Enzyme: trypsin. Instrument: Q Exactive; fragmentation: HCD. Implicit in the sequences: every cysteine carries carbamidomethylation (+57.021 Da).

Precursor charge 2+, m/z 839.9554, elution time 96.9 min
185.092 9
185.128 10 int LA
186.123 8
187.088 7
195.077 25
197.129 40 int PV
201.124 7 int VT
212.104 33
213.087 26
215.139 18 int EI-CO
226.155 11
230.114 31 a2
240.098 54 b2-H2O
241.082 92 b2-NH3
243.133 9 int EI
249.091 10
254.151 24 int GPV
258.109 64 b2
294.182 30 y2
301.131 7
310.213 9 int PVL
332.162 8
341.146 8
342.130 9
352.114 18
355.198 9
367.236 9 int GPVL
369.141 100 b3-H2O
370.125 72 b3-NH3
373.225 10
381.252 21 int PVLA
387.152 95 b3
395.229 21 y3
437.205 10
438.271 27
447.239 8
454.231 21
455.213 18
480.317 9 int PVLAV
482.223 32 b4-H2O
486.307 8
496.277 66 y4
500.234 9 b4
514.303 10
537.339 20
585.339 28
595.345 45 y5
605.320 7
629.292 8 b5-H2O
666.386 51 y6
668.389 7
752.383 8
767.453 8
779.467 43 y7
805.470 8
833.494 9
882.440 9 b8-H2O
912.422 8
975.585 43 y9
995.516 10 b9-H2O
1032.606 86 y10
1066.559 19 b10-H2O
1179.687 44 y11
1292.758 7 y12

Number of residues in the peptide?
Length: 15 residues.

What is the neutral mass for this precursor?
That works out to 1677.896 Da: (m/z − 1.00728) × 2.

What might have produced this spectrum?
QEEIFGPVLAVTTFK
Confidence: 0.99

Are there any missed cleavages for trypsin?
Missed cleavages: none.

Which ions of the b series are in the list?
b2, b3 and b4.

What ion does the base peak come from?
That peak, m/z 369.141, is b3-H2O: the first 3 residues (QEE), charge 1+ after loss of water.

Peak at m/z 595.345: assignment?
m/z 595.345 is due to y5, that is, the last 5 residues (VTTFK), charge 1+.